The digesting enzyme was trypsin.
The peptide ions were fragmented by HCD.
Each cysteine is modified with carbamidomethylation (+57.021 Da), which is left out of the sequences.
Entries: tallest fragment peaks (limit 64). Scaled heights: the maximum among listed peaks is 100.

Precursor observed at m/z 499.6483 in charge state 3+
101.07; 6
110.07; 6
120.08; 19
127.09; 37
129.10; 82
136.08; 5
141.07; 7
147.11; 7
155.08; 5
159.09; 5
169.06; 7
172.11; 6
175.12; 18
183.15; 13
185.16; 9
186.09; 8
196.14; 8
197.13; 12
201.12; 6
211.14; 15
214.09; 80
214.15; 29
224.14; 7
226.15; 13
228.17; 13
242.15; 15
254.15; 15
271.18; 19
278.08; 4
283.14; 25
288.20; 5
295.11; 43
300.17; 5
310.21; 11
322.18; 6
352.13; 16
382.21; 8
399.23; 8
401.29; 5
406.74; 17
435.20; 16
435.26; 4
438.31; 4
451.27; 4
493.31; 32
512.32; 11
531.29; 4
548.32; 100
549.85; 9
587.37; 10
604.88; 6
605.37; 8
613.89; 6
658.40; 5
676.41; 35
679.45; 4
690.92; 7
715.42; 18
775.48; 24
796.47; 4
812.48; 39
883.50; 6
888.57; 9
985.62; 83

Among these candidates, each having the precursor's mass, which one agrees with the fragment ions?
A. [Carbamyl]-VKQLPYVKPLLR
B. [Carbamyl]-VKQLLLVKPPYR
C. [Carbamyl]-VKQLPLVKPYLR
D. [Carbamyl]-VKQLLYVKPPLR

Answer: C
The b and y ion matches total 12 for A, 8 for B, 15 for C and 10 for D.

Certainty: 99%
Marked peaks:
m/z 101.07: Q immonium
m/z 127.09: b2-H2O^2+
m/z 136.08: Y immonium
m/z 175.12: y1
m/z 183.15: internal-LP-CO
m/z 211.14: internal-LP
m/z 214.15: internal-QL-CO
m/z 226.15: internal-KP
m/z 228.17: internal-VK
m/z 242.15: internal-QL
m/z 254.15: b2-NH3
m/z 271.18: b2
m/z 288.20: y2
m/z 310.21: internal-PLV
m/z 382.21: b3-NH3
m/z 399.23: b3
m/z 438.31: internal-PLVK
m/z 451.27: y3
m/z 493.31: y8^2+
m/z 512.32: b4
m/z 531.29: y4-NH3
m/z 548.32: y4
m/z 549.85: y9^2+
m/z 605.37: b10^2+
m/z 613.89: y10^2+
m/z 676.41: y5
m/z 775.48: y6
m/z 888.57: y7
m/z 985.62: y8